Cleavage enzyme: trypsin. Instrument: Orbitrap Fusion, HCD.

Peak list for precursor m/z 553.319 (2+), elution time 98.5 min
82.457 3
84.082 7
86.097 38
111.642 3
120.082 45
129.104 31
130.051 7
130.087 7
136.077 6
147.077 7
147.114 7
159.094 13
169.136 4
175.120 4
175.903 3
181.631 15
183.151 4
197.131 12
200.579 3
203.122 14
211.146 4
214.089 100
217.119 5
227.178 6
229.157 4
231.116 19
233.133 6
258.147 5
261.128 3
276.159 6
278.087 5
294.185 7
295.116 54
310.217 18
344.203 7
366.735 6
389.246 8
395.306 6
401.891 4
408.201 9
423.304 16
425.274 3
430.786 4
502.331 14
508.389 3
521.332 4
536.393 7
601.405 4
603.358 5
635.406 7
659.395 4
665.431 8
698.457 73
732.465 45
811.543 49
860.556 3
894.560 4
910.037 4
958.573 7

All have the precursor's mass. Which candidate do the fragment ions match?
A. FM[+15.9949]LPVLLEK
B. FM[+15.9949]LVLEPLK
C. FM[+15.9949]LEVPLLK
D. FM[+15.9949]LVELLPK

Candidate A, FM[+15.9949]LPVLLEK. Ion matches (b and y): 9 for A, 6 for B, 6 for C and 6 for D.

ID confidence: firm
Matched peaks: 84.082 = imm. K-NH3, 86.097 = imm. L/I, 120.082 = imm. F, 129.104 = y1-H2O, 130.087 = y1-NH3, 147.114 = y1, 169.136 = int(PV-CO), 183.151 = int(LP-CO), 197.131 = int(PV), 211.146 = int(LP), 227.178 = int(LL), 231.116 = b2-CH4SO, 258.147 = y2-H2O, 261.128 = int(M[+15.9949]L), 276.159 = y2, 295.116 = b2, 310.217 = int(LPV), 344.203 = b3-CH4SO, 389.246 = y3, 408.201 = b3, 423.304 = int(LPVL), 502.331 = y4, 521.332 = p-CH4SO++, 601.405 = y5, 698.457 = y6, 811.543 = y7, 958.573 = y8